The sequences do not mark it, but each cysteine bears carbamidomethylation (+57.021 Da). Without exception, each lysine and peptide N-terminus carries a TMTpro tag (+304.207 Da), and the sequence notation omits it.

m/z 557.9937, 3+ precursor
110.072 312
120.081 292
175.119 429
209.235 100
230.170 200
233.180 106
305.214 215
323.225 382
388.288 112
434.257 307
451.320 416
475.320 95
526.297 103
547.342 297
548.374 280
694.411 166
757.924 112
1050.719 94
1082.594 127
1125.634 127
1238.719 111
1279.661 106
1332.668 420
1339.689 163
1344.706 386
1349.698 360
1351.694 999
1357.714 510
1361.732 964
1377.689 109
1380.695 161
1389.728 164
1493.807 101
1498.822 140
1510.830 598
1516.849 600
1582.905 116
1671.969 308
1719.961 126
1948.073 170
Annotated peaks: y1+ +R 175.119, y6+ 1125.634, y7+ +I 1238.719, b1+ +E 434.257, b2+ +I 547.342, b3+ +F 694.411, parent+ 1671.969, imm(F) 120.081, tag ion 305.214
Leading candidate: EIFQNEKR
Assignment confidence: 95%
Chemical formula: C62[13C]14H124N16[15N]4O21 | Calculated monoisotopic mass: 1670.9601 Da | Intensity explained: 21% | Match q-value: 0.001 | Protein: NAD(P) transhydrogenase, mitochondrial (NNT, Q13423) | Protein's organism: Homo sapiens

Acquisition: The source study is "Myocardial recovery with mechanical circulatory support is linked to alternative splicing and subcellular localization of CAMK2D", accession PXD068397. Biological source: Homo sapiens. Digest: trypsin. What were the spectra measured on? Q Exactive HF-X. These are deconvoluted peaks, so an ion of higher charge, the precursor included, can appear at its 1+ m/z.